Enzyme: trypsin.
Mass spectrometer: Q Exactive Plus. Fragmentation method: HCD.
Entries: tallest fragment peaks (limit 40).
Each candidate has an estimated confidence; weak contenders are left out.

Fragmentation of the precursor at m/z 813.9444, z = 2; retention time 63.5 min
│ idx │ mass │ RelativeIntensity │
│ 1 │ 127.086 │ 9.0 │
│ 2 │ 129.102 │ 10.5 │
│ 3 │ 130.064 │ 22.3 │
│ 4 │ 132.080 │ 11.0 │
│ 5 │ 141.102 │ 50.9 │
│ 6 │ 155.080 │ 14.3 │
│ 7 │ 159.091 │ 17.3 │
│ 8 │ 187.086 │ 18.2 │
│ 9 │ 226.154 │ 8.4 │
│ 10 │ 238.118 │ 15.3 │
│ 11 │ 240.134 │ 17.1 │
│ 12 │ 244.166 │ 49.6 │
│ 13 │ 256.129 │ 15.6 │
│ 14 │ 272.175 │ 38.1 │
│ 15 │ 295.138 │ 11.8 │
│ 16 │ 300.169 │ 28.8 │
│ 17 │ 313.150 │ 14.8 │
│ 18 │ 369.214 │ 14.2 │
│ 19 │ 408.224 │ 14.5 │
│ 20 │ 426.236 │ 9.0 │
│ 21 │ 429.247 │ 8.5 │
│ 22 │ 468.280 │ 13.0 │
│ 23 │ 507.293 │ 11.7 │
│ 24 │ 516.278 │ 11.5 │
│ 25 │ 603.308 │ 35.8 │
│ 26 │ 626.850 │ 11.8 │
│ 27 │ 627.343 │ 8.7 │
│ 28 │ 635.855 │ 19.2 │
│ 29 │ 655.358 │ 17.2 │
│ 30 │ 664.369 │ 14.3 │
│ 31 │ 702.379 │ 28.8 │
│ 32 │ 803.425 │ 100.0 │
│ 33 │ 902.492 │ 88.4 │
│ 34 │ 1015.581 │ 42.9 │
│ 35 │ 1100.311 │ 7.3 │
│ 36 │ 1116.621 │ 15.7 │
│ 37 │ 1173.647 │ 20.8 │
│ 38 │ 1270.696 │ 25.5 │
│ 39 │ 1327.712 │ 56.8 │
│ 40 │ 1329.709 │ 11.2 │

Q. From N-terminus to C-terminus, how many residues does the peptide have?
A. Its length is 16 residues.

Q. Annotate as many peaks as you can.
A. 244.166 y2; 429.247 y4; 516.278 y5; 603.308 y6; 702.379 y7; 803.425 y8; 902.492 y9; 1015.581 y10; 1116.621 y11; 1173.647 y12; 1270.696 y13; 635.855 y13^2; 1327.712 y14; 664.369 y14^2; 300.169 b2; 129.102 y1-H2O; 226.154 y2-H2O; 626.850 y13-H2O^2; 627.343 y13-NH3^2; 655.358 y14-H2O^2; 272.175 a2; 127.086 int. GP-CO; 155.080 int. GP; 238.118 int. PGT-H2O; 256.129 int. PGT; 313.150 int. GPGT; 369.214 int. PGTL; 468.280 int. PGTLV; 159.091 imm(W)

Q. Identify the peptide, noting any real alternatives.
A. LWGPGTLVTVSSGQPK [secure]

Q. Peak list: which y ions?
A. y2, y4, y5, y6, y7, y8, y9, y10, y11, y12, y13 and y14.

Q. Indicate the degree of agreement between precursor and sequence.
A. By calculation the m/z is 813.9461, which means an error of -2.1 ppm.